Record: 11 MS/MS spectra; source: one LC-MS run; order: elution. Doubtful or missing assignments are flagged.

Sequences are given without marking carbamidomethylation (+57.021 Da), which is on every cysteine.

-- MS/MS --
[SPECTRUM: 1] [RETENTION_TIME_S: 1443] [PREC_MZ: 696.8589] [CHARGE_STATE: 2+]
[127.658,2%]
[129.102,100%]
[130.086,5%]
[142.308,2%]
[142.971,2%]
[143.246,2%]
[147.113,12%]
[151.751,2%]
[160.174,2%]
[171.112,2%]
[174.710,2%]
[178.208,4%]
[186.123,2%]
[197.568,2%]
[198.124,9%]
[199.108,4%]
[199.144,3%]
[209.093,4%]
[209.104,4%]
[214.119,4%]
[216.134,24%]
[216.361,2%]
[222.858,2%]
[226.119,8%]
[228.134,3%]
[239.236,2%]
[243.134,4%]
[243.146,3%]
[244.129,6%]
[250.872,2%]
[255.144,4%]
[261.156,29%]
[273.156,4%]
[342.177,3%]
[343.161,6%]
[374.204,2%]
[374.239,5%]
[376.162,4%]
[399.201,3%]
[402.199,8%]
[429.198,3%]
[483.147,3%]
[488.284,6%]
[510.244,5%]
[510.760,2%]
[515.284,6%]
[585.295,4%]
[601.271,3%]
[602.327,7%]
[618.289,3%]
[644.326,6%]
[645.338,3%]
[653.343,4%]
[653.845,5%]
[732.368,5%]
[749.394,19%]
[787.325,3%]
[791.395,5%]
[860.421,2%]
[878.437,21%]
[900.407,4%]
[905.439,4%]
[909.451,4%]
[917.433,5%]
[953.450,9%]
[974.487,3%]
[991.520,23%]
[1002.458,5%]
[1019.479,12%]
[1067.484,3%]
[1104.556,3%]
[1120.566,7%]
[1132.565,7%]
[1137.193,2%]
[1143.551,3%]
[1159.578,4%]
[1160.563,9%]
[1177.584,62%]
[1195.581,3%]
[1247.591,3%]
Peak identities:
ion	m/z
y1	147.113
y2	261.156
y3	374.239
y4	488.284
y5	602.327
y6	749.394
y7	878.437
y8	991.520
y9	1120.566
y10	1177.584
y11++	653.343
b2	216.134
b3	273.156
b4	402.199
b5	515.284
b6	644.326
b7	791.395
b8	905.439
b9	1019.479
b9++	510.244
b10	1132.565
y1-H2O	129.102
y1-NH3	130.086
y2-H2O	243.146
y2-NH3	244.129
y5-NH3	585.295
y6-NH3	732.368
y7-H2O	860.421
y8-NH3	974.487
y10-H2O	1159.578
y10-NH3	1160.563
b2-H2O	198.124
b2-NH3	199.108
b3-H2O	255.144
b9-NH3	1002.458
a4	374.204
KG internal	186.123
NI internal	228.134
EL internal	243.134
NNI internal	342.177
FNN internal	376.162
GELE internal	429.198
y11++ iso1	653.845
Proposed sequence: SKGELEFNNINK
Reliability: 0.99

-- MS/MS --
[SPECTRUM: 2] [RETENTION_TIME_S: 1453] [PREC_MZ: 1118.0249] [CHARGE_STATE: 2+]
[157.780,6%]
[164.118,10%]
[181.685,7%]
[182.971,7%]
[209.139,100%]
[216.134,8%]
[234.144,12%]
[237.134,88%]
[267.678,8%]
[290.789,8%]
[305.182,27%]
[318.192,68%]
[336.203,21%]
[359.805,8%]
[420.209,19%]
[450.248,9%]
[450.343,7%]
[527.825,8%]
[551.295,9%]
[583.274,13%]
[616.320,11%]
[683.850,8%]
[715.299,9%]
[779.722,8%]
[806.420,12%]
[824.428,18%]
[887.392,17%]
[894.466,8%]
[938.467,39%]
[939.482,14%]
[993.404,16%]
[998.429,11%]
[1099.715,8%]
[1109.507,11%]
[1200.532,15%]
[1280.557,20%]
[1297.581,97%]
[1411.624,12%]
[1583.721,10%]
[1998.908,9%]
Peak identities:
ion	m/z
y2	234.144
y3	305.182
y4	420.209
y5	583.274
y7	887.392
y10	1200.532
y11	1297.581
y12	1411.624
y14	1583.721
y18	1998.908
b2	237.134
b3	336.203
b4	450.248
b5	551.295
b8	824.428
b9	938.467
y2-H2O	216.134
y8-NH3	998.429
y11-NH3	1280.557
b3-H2O	318.192
b8-H2O	806.420
a2	209.139
prec-NH3++	1109.507
Proposed sequence: HVVNTTTANPGQQNW(+3.99)YDASK
Reliability: 0.90

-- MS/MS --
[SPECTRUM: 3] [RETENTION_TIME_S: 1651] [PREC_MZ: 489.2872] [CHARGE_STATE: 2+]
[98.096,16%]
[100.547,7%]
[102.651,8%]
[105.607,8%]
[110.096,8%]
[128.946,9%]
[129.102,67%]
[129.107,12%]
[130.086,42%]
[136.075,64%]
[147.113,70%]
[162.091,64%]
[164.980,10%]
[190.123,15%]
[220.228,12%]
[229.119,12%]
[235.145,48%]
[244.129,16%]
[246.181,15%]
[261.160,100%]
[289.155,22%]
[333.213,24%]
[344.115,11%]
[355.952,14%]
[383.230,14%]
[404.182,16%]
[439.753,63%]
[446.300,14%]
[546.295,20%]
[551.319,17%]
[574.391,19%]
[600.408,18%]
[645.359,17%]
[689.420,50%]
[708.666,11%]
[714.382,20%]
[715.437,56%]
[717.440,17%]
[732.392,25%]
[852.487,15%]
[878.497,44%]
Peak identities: no ion series assigned
Proposed sequence: no reliable match

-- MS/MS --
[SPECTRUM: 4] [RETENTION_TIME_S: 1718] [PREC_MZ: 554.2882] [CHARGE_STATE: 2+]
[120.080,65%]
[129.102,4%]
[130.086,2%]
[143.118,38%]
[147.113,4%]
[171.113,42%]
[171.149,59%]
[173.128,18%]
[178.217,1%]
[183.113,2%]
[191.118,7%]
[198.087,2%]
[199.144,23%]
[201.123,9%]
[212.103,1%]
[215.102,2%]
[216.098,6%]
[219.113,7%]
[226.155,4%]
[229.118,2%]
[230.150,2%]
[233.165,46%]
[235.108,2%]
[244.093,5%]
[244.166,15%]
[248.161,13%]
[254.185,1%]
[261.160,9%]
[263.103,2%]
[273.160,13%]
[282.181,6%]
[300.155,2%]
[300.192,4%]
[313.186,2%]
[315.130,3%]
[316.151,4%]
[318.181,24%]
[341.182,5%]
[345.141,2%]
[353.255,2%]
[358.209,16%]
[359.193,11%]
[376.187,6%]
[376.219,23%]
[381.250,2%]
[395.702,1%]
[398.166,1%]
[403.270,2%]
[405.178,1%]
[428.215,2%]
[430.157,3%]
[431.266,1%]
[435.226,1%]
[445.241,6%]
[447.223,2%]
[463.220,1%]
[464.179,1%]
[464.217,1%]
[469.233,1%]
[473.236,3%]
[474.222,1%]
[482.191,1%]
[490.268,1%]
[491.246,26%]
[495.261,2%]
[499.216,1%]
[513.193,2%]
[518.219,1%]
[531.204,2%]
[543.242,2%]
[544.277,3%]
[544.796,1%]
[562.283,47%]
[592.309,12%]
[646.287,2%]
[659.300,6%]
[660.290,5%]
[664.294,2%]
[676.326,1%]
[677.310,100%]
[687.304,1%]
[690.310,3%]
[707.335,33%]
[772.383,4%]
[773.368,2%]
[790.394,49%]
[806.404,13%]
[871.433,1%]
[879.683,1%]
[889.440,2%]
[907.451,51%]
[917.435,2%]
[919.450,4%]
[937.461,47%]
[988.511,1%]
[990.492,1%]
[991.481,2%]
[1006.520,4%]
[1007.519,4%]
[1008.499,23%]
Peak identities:
ion	m/z
y1	147.113
y2	248.161
y3	376.219
y4	491.246
y5	562.283
y6	677.310
y7	790.394
y7++	395.702
y8	937.461
y8++	469.233
y9	1008.499
b2	171.113
b3	318.181
b4	431.266
y1-H2O	129.102
y1-NH3	130.086
y2-H2O	230.150
y3-H2O	358.209
y3-NH3	359.193
y4-H2O	473.236
y4-NH3	474.222
y5-H2O	544.277
y6-H2O	659.300
y6-NH3	660.290
y7-H2O	772.383
y7-NH3	773.368
y8-H2O	919.450
y9-H2O	990.492
y9-NH3	991.481
a2	143.118
a4	403.270
AF-CO internal	191.118
ID-CO internal	201.123
N(+0.98)Q-CO internal	216.098
AF internal	219.113
ID internal	229.118
FI-CO internal	233.165
N(+0.98)Q internal	244.093
FI internal	261.160
IDA internal	300.155
AN(+0.98)Q internal	315.130
N(+0.98)QT internal	345.141
FID internal	376.187
DAN(+0.98)Q internal	430.157
AFID internal	447.223
imm(F)	120.080
Proposed sequence: VAFIDAN(+0.98)QTK
Reliability: 0.99

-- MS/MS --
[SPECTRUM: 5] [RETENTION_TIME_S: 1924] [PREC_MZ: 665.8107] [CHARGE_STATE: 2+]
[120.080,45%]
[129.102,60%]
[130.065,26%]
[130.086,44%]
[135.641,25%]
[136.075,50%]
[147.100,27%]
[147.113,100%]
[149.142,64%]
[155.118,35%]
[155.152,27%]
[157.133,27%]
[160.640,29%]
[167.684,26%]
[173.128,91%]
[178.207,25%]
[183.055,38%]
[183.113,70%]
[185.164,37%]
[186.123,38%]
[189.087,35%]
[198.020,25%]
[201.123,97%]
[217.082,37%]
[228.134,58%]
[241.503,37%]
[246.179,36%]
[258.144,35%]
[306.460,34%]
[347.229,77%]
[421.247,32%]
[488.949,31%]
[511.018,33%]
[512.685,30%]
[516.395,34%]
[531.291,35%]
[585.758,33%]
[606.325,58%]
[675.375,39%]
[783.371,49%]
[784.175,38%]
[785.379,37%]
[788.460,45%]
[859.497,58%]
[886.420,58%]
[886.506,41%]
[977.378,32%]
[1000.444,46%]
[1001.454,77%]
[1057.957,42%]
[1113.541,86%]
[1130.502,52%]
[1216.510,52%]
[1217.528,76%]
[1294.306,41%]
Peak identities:
ion	m/z
y1	147.113
y2	246.179
y3	347.229
y6	785.379
y7	886.420
y8	1001.454
y9	1130.502
y10	1217.528
b2	201.123
y1-H2O	129.102
y1-NH3	130.086
b2-H2O	183.113
a2	173.128
imm(Y)	136.075
Proposed sequence: LSEDTYGW(+31.99)TVK
Reliability: 0.85
Next best: something unlisted (0.15)

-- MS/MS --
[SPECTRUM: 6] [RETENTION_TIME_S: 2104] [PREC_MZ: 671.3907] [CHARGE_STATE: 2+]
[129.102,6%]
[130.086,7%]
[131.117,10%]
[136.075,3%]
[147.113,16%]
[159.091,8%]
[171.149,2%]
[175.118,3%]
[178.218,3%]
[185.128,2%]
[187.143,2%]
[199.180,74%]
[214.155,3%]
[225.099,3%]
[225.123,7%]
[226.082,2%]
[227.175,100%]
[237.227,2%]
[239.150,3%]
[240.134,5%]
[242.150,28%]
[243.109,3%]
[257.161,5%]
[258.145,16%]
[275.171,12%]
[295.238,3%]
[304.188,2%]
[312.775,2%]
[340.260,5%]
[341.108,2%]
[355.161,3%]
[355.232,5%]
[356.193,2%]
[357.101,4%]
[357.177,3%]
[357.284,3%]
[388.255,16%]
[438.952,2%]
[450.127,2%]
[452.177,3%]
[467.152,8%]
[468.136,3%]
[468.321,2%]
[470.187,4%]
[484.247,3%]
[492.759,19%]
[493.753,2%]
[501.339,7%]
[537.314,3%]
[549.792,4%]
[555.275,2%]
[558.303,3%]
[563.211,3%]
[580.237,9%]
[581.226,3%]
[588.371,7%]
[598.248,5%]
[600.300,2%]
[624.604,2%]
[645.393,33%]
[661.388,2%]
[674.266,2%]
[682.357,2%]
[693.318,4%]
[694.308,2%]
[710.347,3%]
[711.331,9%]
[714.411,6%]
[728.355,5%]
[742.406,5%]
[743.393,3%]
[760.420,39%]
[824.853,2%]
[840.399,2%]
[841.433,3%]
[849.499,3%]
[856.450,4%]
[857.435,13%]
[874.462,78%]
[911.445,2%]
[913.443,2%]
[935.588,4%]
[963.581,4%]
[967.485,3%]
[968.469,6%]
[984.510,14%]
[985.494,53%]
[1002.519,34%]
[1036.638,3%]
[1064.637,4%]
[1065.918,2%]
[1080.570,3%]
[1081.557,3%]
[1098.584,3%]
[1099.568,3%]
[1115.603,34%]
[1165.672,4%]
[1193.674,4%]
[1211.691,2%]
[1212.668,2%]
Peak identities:
ion	m/z
y1	147.113
y2	275.171
y3	388.255
y4	501.339
y5	588.371
y6	645.393
y7	760.420
y8	874.462
y9	1002.519
y10	1115.603
y10++	558.303
b2	227.175
b3	340.260
b4	468.321
b8	841.433
y1-H2O	129.102
y1-NH3	130.086
y2-H2O	257.161
y2-NH3	258.145
y7-H2O	742.406
y7-NH3	743.393
y8-H2O	856.450
y8-NH3	857.435
y9-H2O	984.510
y9-NH3	985.494
y9-H2O++	492.759
y10-NH3	1098.584
y10-NH3++	549.792
a2	199.180
IQ-CO internal	214.155
IQ internal	242.150
QN internal	243.109
LIQ internal	355.232
IQN internal	356.193
Proposed sequence: LLIQNN(+0.98)GSLLQK
Reliability: 0.99

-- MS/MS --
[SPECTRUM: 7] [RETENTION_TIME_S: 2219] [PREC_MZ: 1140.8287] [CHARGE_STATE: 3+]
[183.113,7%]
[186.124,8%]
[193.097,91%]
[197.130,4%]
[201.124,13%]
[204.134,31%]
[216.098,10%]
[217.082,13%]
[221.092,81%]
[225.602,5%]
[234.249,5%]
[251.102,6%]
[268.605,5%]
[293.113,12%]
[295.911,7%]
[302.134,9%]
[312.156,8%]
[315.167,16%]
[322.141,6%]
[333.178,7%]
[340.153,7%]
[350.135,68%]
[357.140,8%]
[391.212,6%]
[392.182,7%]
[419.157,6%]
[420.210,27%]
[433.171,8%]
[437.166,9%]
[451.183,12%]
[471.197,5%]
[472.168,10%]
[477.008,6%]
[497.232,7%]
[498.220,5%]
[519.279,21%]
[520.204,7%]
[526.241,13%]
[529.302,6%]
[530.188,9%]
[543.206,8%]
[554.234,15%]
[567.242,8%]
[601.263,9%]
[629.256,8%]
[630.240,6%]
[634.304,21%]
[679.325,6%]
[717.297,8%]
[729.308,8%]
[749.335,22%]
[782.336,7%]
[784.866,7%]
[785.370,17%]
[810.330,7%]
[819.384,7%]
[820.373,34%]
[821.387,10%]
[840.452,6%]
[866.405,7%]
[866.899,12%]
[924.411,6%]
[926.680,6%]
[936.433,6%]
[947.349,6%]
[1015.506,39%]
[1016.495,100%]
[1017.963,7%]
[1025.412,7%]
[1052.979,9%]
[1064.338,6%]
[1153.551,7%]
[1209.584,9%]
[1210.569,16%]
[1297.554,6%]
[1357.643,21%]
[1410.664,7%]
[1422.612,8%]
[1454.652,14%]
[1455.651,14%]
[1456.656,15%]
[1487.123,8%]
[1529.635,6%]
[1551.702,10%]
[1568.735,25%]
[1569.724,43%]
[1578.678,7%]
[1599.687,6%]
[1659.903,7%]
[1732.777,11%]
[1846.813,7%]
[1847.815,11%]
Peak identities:
ion	m/z
y2	204.134
y3	333.178
y4	420.210
y5	519.279
y6	634.304
y7	749.335
y8	820.373
y10	1016.495
y11	1153.551
y12	1210.569
y13	1357.643
y13++	679.325
y15	1569.724
y15++	785.370
y16	1732.777
y16++	866.899
y17	1847.815
y17++	924.411
y20++	1052.979
y25++	1297.554
b2	221.092
b3	350.135
y2-H2O	186.124
y3-H2O	315.167
y14-H2O	1454.652
y14-NH3	1455.651
y15-H2O	1551.702
b7-NH3	810.330
a2	193.097
a3	322.141
VT-H2O internal	183.113
PV internal	197.130
VT internal	201.124
TN internal	216.098
TD internal	217.082
YE internal	293.113
SVD internal	302.134
GHPV internal	391.212
YEV internal	392.182
YGTD internal	437.166
PVAN(+0.98)D internal	498.220
PDFGH internal	554.234
y14-NH3 iso1	1456.656
Proposed sequence: GYEVTNYGTDTDASVDYPDFGHPVAN(+0.98)DVSEGK
Reliability: 0.98

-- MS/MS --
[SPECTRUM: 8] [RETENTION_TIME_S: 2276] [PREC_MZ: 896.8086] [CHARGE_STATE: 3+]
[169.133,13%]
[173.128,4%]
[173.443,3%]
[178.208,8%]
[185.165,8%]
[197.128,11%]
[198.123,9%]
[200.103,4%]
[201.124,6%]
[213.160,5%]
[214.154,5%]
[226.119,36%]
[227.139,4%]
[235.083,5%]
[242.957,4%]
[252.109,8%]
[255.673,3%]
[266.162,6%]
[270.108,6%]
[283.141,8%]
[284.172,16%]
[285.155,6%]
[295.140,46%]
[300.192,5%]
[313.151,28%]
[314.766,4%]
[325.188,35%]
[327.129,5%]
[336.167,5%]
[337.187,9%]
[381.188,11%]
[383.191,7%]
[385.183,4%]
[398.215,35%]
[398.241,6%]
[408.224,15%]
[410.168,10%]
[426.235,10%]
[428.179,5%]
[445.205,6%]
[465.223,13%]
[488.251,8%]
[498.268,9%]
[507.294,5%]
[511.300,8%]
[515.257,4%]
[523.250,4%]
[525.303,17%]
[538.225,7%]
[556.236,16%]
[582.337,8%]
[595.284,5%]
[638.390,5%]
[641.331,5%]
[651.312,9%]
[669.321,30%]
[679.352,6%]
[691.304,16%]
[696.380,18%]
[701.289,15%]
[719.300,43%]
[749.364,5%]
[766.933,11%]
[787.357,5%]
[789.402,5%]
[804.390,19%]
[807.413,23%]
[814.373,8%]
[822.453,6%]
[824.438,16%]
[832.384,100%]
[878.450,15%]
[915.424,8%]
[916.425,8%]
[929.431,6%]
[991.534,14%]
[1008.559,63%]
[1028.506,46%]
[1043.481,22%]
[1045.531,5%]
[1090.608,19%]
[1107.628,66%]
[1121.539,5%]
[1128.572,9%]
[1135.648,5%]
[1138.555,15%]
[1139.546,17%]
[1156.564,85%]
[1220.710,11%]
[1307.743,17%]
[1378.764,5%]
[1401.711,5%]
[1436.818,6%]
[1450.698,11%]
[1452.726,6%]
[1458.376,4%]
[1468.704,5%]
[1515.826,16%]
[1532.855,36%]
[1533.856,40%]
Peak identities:
ion	m/z
y2	284.172
y3	398.215
y4	511.300
y5	582.337
y6	696.380
y7	824.438
y9	1008.559
y10	1107.628
y11	1220.710
y12	1307.743
y15	1532.855
y15++	766.933
b4	383.191
b7	669.321
b8	832.384
b9	929.431
b10	1028.506
b11	1156.564
b15	1468.704
y2-H2O	266.162
y3-NH3	381.188
y6-NH3	679.352
y7-NH3	807.413
y8-NH3	878.450
y9-NH3	991.534
y10-NH3	1090.608
y15-NH3	1515.826
y16-NH3++	822.453
b6-H2O	523.250
b7-H2O	651.312
b8-H2O	814.373
b11-H2O	1138.555
b11-NH3	1139.546
b15-H2O	1450.698
a8	804.390
a11	1128.572
PV-CO internal	169.133
SI-CO internal	173.128
IV-CO internal	185.165
PV internal	197.128
QP-CO internal	198.123
AQ internal	200.103
SI internal	201.124
IV internal	213.160
QP internal	226.119
NH internal	252.109
PGN(+0.98) internal	270.108
QPG internal	283.141
SIV internal	300.192
PGAS internal	313.151
PVQ internal	325.188
PGN(+0.98)G internal	327.129
AQNA internal	385.183
PGASI internal	426.235
PGN(+0.98)GT internal	428.179
QYPV internal	488.251
PGASIV internal	525.303
PGN(+0.98)GTQ internal	556.236
y15 iso1	1533.856
Proposed sequence: IPGN(+0.98)GTQYPVQPGASIVIAQNAINHK
Reliability: 0.90

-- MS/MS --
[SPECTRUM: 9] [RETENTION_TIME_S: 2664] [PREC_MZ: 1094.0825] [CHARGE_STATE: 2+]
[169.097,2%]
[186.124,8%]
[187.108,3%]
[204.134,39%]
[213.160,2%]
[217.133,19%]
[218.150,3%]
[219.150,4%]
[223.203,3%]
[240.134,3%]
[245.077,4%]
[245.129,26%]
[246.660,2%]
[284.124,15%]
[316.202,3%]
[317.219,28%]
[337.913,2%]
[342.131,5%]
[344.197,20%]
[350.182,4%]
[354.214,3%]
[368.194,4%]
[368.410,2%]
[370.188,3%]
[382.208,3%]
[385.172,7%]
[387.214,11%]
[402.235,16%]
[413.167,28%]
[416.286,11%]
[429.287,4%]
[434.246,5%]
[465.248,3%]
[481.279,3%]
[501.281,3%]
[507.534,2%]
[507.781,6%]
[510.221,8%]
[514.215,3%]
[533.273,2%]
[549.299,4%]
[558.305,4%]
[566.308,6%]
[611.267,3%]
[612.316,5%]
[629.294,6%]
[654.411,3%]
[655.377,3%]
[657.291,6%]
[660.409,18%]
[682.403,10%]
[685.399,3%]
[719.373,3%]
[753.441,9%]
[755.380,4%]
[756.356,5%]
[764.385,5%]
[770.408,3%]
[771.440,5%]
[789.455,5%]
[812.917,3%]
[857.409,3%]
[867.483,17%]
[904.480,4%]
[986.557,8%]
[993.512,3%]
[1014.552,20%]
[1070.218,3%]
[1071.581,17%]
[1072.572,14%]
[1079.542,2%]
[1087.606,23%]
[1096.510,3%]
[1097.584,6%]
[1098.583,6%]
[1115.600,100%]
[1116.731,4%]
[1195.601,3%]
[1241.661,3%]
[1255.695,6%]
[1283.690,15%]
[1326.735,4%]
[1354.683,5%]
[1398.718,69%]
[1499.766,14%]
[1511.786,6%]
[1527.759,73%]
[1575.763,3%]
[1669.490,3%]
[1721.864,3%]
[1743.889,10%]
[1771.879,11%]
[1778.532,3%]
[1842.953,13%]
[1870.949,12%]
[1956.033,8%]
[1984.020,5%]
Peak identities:
ion	m/z
y2	204.134
y3	317.219
y4	416.286
y6	660.409
y7	789.455
y8	904.480
y10	1072.572
b3	387.214
b6	682.403
b7	753.441
b8	867.483
b9	1014.552
b10	1115.600
b10++	558.305
b12	1283.690
b13	1398.718
b14	1527.759
b14++	764.385
b15++	812.917
b16	1771.879
b17	1870.949
b18	1984.020
y2-H2O	186.124
y2-NH3	187.108
y7-H2O	771.440
b3-NH3	370.188
b5-NH3	566.308
b10-H2O	1097.584
b10-NH3	1098.583
b10-H2O++	549.299
b14-H2O++	755.380
a6	654.411
a9	986.557
a10	1087.606
a12	1255.695
a14	1499.766
a16	1743.889
a17	1842.953
a18	1956.033
PA internal	169.097
VI internal	213.160
PF-CO internal	217.133
DE internal	245.077
PF internal	245.129
PAD internal	284.124
DEP internal	342.131
PFV internal	344.197
TPAD internal	385.172
PADE internal	413.167
PVVAN internal	481.279
PADEP internal	510.221
PADEPF internal	657.291
Proposed sequence: (+26.02)-FGRPVVANFTPADEPFVIGK
Reliability: 0.30
Next best: something unlisted (0.70)

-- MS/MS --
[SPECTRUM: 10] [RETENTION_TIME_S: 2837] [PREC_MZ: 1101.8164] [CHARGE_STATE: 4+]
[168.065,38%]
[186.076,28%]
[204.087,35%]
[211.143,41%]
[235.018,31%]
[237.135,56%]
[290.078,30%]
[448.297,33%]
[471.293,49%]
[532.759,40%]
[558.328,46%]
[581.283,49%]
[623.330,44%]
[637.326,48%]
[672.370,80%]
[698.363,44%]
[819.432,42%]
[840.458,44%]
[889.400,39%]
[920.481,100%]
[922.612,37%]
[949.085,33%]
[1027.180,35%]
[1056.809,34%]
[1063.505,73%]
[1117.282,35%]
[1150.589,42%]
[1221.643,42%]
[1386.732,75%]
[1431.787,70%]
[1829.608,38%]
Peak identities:
ion	m/z
y4	471.293
y5	558.328
y6	672.370
y7	819.432
y8	920.481
y11	1221.643
y13	1431.787
b2	237.135
b6	698.363
b9	1063.505
b11++	637.326
b12	1386.732
PL internal	211.143
Proposed sequence: VHYVQAHNNPLISFNIQNGTNYLFDAPLSTLTFNSPNLK at M+2
Reliability: 0.80
Next best: VHYVQAHNNPLISFNIQN(+0.98)GTNYLFDAPLSTLTFNSPNLK at M+1 (0.05); something unlisted (0.15)

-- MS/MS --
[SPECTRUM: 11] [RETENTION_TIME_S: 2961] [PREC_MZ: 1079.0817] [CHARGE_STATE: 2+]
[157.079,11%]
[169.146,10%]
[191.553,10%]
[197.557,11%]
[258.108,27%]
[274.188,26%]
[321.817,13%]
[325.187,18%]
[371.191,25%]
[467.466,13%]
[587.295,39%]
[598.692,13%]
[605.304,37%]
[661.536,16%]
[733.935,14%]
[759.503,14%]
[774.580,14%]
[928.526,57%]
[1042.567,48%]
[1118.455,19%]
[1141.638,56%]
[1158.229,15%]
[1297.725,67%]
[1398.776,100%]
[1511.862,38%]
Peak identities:
ion	m/z
y2	274.188
y4	605.304
y7	928.526
y8	1042.567
y9	1141.638
y11	1297.725
y12	1398.776
y13	1511.862
y4-H2O	587.295
b3-H2O	258.108
b4-H2O	371.191
NPL internal	325.187
Proposed sequence: TSSLEQLTGVVNPLIW(+15.99)EVR
Reliability: 0.40
Next best: something unlisted (0.60)

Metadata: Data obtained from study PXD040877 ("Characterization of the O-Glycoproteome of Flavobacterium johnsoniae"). The sample was taken from Flavobacterium johnsoniae UW101. Sample details: strain: UW101; extract: SDS-PAGE gel bands, trypsin digest. The proteins underwent trypsin digestion. These spectra were measured on Orbitrap Fusion Lumos.